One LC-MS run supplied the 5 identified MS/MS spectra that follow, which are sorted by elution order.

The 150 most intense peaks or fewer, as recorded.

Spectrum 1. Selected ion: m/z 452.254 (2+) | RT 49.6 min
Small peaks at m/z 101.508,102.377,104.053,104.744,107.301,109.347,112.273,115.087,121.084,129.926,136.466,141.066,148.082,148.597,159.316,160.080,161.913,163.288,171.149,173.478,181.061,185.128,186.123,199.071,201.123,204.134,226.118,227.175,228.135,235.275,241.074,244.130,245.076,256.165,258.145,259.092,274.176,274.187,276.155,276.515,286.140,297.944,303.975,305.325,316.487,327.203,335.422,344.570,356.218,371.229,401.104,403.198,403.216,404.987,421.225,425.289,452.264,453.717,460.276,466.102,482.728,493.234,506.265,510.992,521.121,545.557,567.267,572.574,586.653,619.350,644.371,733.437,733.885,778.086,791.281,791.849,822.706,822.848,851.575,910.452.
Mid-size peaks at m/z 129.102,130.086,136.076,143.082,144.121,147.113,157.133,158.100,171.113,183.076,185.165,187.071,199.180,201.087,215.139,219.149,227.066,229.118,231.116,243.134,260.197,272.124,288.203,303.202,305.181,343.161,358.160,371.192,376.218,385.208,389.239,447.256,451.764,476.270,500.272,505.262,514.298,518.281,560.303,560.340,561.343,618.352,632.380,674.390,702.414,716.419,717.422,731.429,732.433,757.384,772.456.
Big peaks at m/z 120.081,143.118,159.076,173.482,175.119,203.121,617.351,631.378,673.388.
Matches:
1. MVLEQVGK (0.99)
Monoisotopic mass: 902.4895 Da | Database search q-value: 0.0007
Ions assigned: 203.121 a2; 673.388 y6; 147.113 y1; 129.102 y1-H2O; 231.116 b2; 772.456 y7; 560.303 y5; 130.086 y1-NH3; 674.390 y6 13C; 757.384 b7; 303.202 y3; 204.134 y2; 186.123 y2-H2O; 104.053 imm M
Likely co-fragmented peptide: DAVVEELK [z=2] - 187.071 b2; 260.197 y2; 286.140 b3; 385.208 b4; 389.239 y3; 518.281 y4; 617.351 y5; 716.419 y6

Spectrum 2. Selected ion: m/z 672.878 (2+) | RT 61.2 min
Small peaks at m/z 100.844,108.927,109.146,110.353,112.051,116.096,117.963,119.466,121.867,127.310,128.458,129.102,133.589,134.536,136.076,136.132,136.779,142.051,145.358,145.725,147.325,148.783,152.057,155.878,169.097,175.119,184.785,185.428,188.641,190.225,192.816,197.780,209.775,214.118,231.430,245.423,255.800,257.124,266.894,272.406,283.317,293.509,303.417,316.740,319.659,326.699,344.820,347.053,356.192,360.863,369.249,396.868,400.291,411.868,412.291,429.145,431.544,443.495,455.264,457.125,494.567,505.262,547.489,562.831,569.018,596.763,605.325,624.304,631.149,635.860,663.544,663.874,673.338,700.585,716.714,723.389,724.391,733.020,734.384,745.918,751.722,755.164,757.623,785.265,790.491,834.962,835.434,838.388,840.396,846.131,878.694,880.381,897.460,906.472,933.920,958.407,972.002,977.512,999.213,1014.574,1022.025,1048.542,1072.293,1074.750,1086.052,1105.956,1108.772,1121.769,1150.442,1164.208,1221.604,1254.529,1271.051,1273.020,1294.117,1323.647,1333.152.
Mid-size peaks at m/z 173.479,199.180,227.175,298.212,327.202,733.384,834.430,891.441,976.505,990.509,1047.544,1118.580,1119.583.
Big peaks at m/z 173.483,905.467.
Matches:
1. LLAAAATQSELTR (0.99)
Monoisotopic mass: 1343.7409 Da | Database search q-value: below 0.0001 | From protein: Carbohydrate kinase PfkB domain-containing protein (CHLRE_07g331800v5, A0A2K3DJZ6)
Ions assigned: 905.467 y8; 1047.544 y10; 834.430 y7; 976.505 y9; 199.180 a2; 298.212 b3; 227.175 b2; 1118.580 y11; 1119.583 y11 13C; 327.202 int. LAAA; 733.384 y6; 214.118 int. AAA; 175.119 y1; 605.325 y5; 369.249 b4; 835.434 y7 13C; 906.472 y8 13C; 1048.542 y10 13C; 663.874 p-H2O++; 977.512 y9 13C; 734.384 y6 13C
Likely co-fragmented peptide: AANVVTDAVADTAK [z=2] - 257.124 b3; 356.192 b4; 455.264 b5; 505.262 y5; 891.441 y9; 990.509 y10

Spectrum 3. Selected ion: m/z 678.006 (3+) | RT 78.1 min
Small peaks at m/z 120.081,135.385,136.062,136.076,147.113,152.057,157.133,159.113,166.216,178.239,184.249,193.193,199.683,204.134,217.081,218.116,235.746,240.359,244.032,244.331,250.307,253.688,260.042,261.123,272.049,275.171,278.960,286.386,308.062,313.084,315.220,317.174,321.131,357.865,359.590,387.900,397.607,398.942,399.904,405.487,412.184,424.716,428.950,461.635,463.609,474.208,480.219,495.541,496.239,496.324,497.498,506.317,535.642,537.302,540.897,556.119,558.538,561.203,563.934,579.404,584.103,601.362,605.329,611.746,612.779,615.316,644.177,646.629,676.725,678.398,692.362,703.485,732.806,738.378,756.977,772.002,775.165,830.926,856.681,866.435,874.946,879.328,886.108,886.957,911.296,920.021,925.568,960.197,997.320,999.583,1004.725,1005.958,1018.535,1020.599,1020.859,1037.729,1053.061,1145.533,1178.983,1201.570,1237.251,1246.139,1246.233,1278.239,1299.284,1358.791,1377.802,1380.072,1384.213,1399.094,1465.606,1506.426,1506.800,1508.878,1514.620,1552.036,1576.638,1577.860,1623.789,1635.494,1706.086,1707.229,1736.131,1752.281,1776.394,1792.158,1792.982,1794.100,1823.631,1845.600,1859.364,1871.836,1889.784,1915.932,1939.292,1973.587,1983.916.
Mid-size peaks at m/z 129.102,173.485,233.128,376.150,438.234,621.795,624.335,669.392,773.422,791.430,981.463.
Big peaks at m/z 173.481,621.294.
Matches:
1. TDKFLSVPYDQNSVYAGK (0.99)
Monoisotopic mass: 2030.9949 Da | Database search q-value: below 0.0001
Ions assigned: 621.294 y11++; 621.795 y11++ 13C; 791.430 b7; 624.335 y6; 981.463 y9; 438.234 y4; 129.102 y1-H2O; 773.422 b7-H2O; 376.150 int. PYD; 692.362 b6; 204.134 y2; 866.435 y8; 738.378 y7; 275.171 y3; 537.302 y5; 612.779 y11-NH3++; 605.329 b5; 120.081 imm F; 217.081 b2; 424.716 y8-H2O++; 147.113 y1; 136.076 imm Y

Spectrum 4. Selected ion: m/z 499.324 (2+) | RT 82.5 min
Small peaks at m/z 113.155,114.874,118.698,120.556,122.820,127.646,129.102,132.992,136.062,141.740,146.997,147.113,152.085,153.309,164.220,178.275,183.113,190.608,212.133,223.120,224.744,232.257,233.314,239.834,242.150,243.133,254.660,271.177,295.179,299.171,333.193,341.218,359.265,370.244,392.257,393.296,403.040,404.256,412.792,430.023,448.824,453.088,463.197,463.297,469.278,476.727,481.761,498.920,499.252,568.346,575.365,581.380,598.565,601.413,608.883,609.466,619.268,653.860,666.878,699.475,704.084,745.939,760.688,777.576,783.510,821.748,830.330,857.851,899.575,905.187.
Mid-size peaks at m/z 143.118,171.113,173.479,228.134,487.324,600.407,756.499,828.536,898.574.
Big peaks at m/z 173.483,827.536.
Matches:
1. VAAGVLGAVIK (0.99)
Monoisotopic mass: 996.6332 Da | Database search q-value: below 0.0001 | From protein: Gfo/Idh/MocA-like oxidoreductase N-terminal domain-containing protein (CHLRE_01g023300v5, A0A2K3E697)
Ions assigned: 827.536 y9; 171.113 b2; 143.118 a2; 756.499 y8; 600.407 y6; 898.574 y10; 487.324 y5; 828.536 y9 13C; 228.134 int. AGV; 359.265 y3; 242.150 b3; 601.413 y6 13C; 299.171 b4; 341.218 int. AGVL; 568.346 b7; 699.475 y7; 271.177 a4; 899.575 y10 13C; 129.102 y1-H2O; 147.113 y1

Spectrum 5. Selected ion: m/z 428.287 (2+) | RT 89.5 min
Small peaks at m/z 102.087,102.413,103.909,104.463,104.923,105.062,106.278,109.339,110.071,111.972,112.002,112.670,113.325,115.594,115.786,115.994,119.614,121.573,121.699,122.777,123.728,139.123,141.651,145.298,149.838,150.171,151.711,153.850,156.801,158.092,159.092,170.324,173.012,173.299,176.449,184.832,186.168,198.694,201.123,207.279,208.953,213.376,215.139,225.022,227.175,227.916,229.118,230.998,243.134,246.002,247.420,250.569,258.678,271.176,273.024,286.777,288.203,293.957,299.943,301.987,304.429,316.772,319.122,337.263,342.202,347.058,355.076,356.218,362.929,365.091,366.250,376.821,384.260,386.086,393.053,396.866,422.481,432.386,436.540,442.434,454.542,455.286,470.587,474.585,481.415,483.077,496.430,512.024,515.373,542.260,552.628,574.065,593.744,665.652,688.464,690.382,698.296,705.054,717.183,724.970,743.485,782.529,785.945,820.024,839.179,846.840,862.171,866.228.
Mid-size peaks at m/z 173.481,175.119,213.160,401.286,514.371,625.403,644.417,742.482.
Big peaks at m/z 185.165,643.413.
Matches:
1. LVELLLR (0.98)
Monoisotopic mass: 854.5589 Da | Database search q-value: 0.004
Ions assigned: 643.413 y5; 185.165 a2; 644.417 y5 13C; 514.371 y4; 742.482 y6; 175.119 y1; 213.160 b2; 401.286 y3; 625.403 y5-H2O; 271.176 y2-NH3; 288.203 y2; 243.134 int. EL; 743.485 y6 13C; 356.218 int. ELL; 342.202 b3; 215.139 int. EL-CO; 186.168 a2 13C; 201.123 int. VE-CO; 515.373 y4 13C; 384.260 y3-NH3; 455.286 b4; 229.118 int. VE; 158.092 y1-NH3; 227.175 int. LL

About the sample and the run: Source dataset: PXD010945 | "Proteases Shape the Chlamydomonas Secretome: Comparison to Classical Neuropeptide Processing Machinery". Sampled organism(s): Chlamydomonas reinhardtii. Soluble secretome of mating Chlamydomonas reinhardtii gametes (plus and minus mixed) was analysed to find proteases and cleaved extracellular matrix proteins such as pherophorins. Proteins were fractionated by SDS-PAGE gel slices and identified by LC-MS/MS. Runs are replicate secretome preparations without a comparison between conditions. Experimental condition: material: soluble secretome of mating gametes; extract: SDS-PAGE gel slice, tryptic digest. The protease here was trypsin. Setup: Orbitrap Fusion, HCD.